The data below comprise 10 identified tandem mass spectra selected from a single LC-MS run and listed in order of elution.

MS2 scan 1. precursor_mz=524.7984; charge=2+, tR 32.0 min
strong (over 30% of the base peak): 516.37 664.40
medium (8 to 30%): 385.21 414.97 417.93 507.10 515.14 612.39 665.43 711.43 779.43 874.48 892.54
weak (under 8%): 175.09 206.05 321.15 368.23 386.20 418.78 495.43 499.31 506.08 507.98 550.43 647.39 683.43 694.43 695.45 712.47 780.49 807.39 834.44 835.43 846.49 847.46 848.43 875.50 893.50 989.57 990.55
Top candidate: RLDNIVYR (0.99)
Molecular formula: C46H77N15O13
Intensity explained: 49%
Precursor neutral mass: 1047.582 Da
Fragment ions: 175.09 = y_1+ | 321.15 = y_2-NH3+ | 368.23 = b_3-NH3+ | 385.21 = b_3+ | 386.20 = b_3+ isotope | 499.31 = b_4+ | 550.43 = y_4+ | 612.39 = b_5+ | 647.39 = y_5-NH3+ | 664.40 = y_5+ | 665.43 = y_5+ isotope | 683.43 = a_6+ | 694.43 = b_6-NH3+ | 711.43 = b_6+ | 712.47 = b_6+ isotope | 779.43 = y_6+ | 780.49 = y_6+ isotope | 846.49 = a_7+ | 874.48 = b_7+ | 892.54 = y_7+ | 893.50 = y_7+ isotope

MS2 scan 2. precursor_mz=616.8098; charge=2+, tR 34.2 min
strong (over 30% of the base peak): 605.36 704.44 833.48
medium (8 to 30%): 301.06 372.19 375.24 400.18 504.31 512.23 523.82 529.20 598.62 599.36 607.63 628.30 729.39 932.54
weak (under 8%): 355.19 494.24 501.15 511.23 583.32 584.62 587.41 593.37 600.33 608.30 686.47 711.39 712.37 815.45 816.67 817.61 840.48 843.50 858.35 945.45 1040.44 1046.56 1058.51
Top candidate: GENVEVTESIR (0.99)
Molecular formula: C50H85N15O21
Intensity explained: 88%
Precursor neutral mass: 1231.605 Da
Fragment ions: 301.06 = b_3+ | 372.19 = a_4+ | 375.24 = y_3+ | 400.18 = b_4+ | 501.15 = a_5+ | 504.31 = y_4+ | 511.23 = b_5-H2O+ | 512.23 = b_5-NH3+ | 523.82 = y_9++ | 529.20 = b_5+ | 587.41 = y_5-H2O+ | 605.36 = y_5+ | 607.63 = precursor-H2O++ | 628.30 = b_6+ | 686.47 = y_6-H2O+ | 704.44 = y_6+ | 711.39 = b_7-H2O+ | 712.37 = b_7-NH3+ | 729.39 = b_7+ | 815.45 = y_7-H2O+ | 833.48 = y_7+ | 840.48 = b_8-H2O+ | 858.35 = b_8+ | 932.54 = y_8+ | 945.45 = b_9+ | 1040.44 = b_10-H2O+ | 1046.56 = y_9+ | 1058.51 = b_10+

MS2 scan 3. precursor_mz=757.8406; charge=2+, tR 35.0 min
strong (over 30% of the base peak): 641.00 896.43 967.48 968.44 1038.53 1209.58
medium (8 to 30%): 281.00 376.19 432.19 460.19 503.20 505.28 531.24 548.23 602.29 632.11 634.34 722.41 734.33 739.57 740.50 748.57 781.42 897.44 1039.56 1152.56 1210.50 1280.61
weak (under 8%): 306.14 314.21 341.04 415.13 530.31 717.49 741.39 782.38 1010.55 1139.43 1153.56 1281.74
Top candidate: AYAGNAADFEETQK (0.99)
Molecular formula: C65H95N17O25
Intensity explained: 82%
Precursor neutral mass: 1513.667 Da
Fragment ions: 306.14 = b_3+ | 376.19 = y_3+ | 460.19 = b_5-NH3+ | 505.28 = y_4+ | 530.31 = b_6-H2O+ | 531.24 = b_6-NH3+ | 548.23 = b_6+ | 602.29 = b_7-NH3+ | 634.34 = y_5+ | 641.00 = y_12++ | 717.49 = b_8-NH3+ | 722.41 = y_13++ | 734.33 = b_8+ | 781.42 = y_6+ | 782.38 = y_6+ isotope | 896.43 = y_7+ | 897.44 = y_7+ isotope | 967.48 = y_8+ | 968.44 = y_8+ isotope | 1010.55 = b_10+ | 1038.53 = y_9+ | 1039.56 = y_9+ isotope | 1139.43 = b_11+ | 1152.56 = y_10+ | 1153.56 = y_10+ isotope | 1209.58 = y_11+ | 1210.50 = y_11+ isotope | 1280.61 = y_12+ | 1281.74 = y_12+ isotope

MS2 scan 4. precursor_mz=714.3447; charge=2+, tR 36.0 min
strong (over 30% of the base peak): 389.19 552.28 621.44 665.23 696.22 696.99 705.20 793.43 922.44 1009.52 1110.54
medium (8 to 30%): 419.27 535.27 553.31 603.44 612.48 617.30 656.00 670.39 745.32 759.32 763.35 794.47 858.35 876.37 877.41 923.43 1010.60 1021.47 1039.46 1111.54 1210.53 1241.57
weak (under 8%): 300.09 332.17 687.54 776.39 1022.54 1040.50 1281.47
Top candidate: VSMTSEQIYGNAK (0.99)
Molecular formula: C60H98N16O22S
Intensity explained: 86%
Precursor neutral mass: 1426.675 Da
Fragment ions: 300.09 = b_3-H2O+ | 332.17 = y_3+ | 389.19 = y_4+ | 419.27 = b_4+ | 535.27 = y_5-NH3+ | 552.28 = y_5+ | 553.31 = y_5+ isotope | 612.48 = y_11-H2O++ | 617.30 = b_6-H2O+ | 621.44 = y_11++ | 656.00 = y_12-H2O++ | 665.23 = y_6+ | 705.20 = precursor-H2O++ | 745.32 = b_7-H2O+ | 763.35 = b_7+ | 776.39 = y_7-NH3+ | 793.43 = y_7+ | 794.47 = y_7+ isotope | 858.35 = b_8-H2O+ | 876.37 = b_8+ | 877.41 = b_8+ isotope | 922.44 = y_8+ | 923.43 = y_8+ isotope | 1009.52 = y_9+ | 1010.60 = y_9+ isotope | 1021.47 = b_9-H2O+ | 1039.46 = b_9+ | 1040.50 = b_9+ isotope | 1110.54 = y_10+ | 1111.54 = y_10+ isotope | 1210.53 = b_11+ | 1241.57 = y_11+ | 1281.47 = b_12+

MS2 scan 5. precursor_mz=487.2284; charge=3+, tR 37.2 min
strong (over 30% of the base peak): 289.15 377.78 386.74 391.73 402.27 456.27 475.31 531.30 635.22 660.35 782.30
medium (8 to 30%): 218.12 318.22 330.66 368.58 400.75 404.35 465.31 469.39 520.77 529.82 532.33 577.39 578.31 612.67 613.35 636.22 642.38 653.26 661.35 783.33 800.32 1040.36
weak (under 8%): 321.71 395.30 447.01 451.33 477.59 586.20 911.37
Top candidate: EAHEEGFEEIAAK (0.99)
Molecular formula: C63H94N16O24
Intensity explained: 77%
Precursor neutral mass: 1458.663 Da
Fragment ions: 218.12 = y_2+ | 289.15 = y_3+ | 318.22 = b_6-H2O++ | 321.71 = y_6-H2O++ | 330.66 = y_6++ | 391.73 = b_7-H2O++ | 395.30 = y_7-H2O++ | 400.75 = b_7++ | 402.27 = y_4+ | 404.35 = y_7++ | 456.27 = b_8-H2O++ | 465.31 = b_8++ | 520.77 = b_9-H2O++ | 529.82 = b_9++ | 531.30 = y_5+ | 532.33 = y_5+ isotope | 577.39 = b_10-H2O++ | 586.20 = b_10++ | 612.67 = b_11-H2O++ | 635.22 = b_6-H2O+ | 636.22 = b_6-H2O+ isotope | 642.38 = y_6-H2O+ | 653.26 = b_6+ | 660.35 = y_6+ | 661.35 = y_6+ isotope | 782.30 = b_7-H2O+ | 783.33 = b_7-H2O+ isotope | 800.32 = b_7+ | 911.37 = b_8-H2O+ | 1040.36 = b_9-H2O+

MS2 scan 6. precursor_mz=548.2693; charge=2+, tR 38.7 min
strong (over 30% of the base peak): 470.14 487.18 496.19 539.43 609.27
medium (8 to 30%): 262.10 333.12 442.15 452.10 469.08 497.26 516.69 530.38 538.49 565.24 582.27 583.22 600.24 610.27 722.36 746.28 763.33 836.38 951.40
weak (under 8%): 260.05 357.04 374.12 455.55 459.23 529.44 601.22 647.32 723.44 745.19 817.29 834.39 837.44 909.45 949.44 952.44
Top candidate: SGDNLLYADK (0.99)
Molecular formula: C47H74N12O18
Intensity explained: 86%
Precursor neutral mass: 1094.524 Da
Fragment ions: 260.05 = b_3+ | 262.10 = y_2+ | 333.12 = y_3+ | 357.04 = b_4-NH3+ | 374.12 = b_4+ | 459.23 = a_5+ | 469.08 = b_5-H2O+ | 470.14 = b_5-NH3+ | 487.18 = b_5+ | 496.19 = y_4+ | 497.26 = y_4+ isotope | 539.43 = precursor-H2O++ | 582.27 = b_6-H2O+ | 583.22 = b_6-NH3+ | 600.24 = b_6+ | 601.22 = b_6+ isotope | 609.27 = y_5+ | 610.27 = y_5+ isotope | 722.36 = y_6+ | 723.44 = y_6+ isotope | 745.19 = b_7-H2O+ | 746.28 = b_7-NH3+ | 763.33 = b_7+ | 817.29 = b_8-NH3+ | 834.39 = b_8+ | 836.38 = y_7+ | 837.44 = y_7+ isotope | 949.44 = b_9+ | 951.40 = y_8+ | 952.44 = y_8+ isotope

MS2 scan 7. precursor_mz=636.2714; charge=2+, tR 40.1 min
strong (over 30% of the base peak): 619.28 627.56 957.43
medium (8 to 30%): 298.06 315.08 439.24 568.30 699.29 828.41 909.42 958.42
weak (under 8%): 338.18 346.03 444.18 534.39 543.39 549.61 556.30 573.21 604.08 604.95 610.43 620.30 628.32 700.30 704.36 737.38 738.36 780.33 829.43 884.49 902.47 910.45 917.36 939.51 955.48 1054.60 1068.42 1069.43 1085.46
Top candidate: WQEEMETYR (0.99)
Molecular formula: C55H78N14O19S
Intensity explained: 57%
Precursor neutral mass: 1270.528 Da
Fragment ions: 298.06 = b_2-NH3+ | 315.08 = b_2+ | 338.18 = y_2+ | 439.24 = y_3+ | 444.18 = b_3+ | 543.39 = y_8++ | 556.30 = b_4-NH3+ | 568.30 = y_4+ | 573.21 = b_4+ | 627.56 = precursor-H2O++ | 699.29 = y_5+ | 700.30 = y_5+ isotope | 704.36 = b_5+ | 828.41 = y_6+ | 829.43 = y_6+ isotope | 917.36 = b_7-NH3+ | 939.51 = y_7-H2O+ | 957.43 = y_7+ | 958.42 = y_7+ isotope | 1068.42 = y_8-NH3+ | 1085.46 = y_8+

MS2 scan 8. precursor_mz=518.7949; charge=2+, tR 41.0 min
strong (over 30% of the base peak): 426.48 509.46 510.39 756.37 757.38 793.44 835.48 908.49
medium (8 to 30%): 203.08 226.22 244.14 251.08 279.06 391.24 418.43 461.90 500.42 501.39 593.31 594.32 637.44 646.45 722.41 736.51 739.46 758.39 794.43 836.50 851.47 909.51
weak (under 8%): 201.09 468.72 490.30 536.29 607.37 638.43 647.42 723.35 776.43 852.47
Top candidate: KGDVFVFPK (0.99)
Molecular formula: C51H77N11O12
Intensity explained: 47%
Precursor neutral mass: 1035.575 Da
Fragment ions: 226.22 = y_2-H2O+ | 244.14 = y_2+ | 391.24 = y_3+ | 426.48 = y_7++ | 490.30 = y_4+ | 509.46 = precursor-H2O++ | 637.44 = y_5+ | 638.43 = y_5+ isotope | 646.45 = b_6+ | 647.42 = b_6+ isotope | 736.51 = y_6+ | 776.43 = b_7-NH3+ | 793.44 = b_7+ | 794.43 = b_7+ isotope | 851.47 = y_7+ | 852.47 = y_7+ isotope | 908.49 = y_8+ | 909.51 = y_8+ isotope

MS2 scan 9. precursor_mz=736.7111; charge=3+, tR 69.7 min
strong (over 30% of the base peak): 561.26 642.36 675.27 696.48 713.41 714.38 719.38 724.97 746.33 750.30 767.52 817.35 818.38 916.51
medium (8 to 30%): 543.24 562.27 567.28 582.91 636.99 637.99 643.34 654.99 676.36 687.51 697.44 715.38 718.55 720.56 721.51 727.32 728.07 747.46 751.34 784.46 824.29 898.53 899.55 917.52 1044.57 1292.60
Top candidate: ITDSFSVPVFAQVAANPSTEK (0.90)
Molecular formula: C99H154N24O33
Intensity explained: 62%
Precursor neutral mass: 2207.111 Da
Fragment ions: 543.24 = y_5-H2O+ | 561.26 = y_5+ | 562.27 = y_5+ isotope | 582.91 = b_11++ | 675.27 = y_6+ | 676.36 = y_6+ isotope | 687.51 = b_13-H2O++ | 696.48 = b_13++ | 746.33 = y_7+ | 747.46 = y_7+ isotope | 750.30 = b_7+ | 751.34 = b_7+ isotope | 767.52 = b_15++ | 817.35 = y_8+ | 818.38 = y_8+ isotope | 824.29 = b_16++ | 916.51 = y_9+ or b_18++ | 1044.57 = y_10+ | 1292.60 = b_12+

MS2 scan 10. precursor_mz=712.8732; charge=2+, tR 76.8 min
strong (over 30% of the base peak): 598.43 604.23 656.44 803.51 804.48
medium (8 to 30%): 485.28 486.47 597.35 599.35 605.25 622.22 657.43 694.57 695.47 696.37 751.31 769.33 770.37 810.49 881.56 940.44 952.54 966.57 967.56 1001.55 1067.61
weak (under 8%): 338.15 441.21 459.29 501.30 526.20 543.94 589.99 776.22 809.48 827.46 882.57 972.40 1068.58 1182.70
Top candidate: DIETYFPSAILR (0.90)
Molecular formula: C66H101N15O20
Intensity explained: 61%
Precursor neutral mass: 1423.732 Da
Fragment ions: 441.21 = b_4-H2O+ | 459.29 = b_4+ | 589.99 = y_10-H2O++ | 604.23 = b_5-H2O+ | 605.25 = b_5-H2O+ isotope | 622.22 = b_5+ | 656.44 = y_6+ | 657.43 = y_6+ isotope | 751.31 = b_6-H2O+ | 769.33 = b_6+ | 770.37 = b_6+ isotope | 803.51 = y_7+ | 804.48 = y_7+ isotope | 966.57 = y_8+ | 967.56 = y_8+ isotope | 1067.61 = y_9+ | 1068.58 = y_9+ isotope

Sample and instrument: Digestion of the proteins employed trypsin. Fragmentation by CID; spectra measured on LTQ Orbitrap Velos. Expect fragment mass errors of up to 0.5 m/z.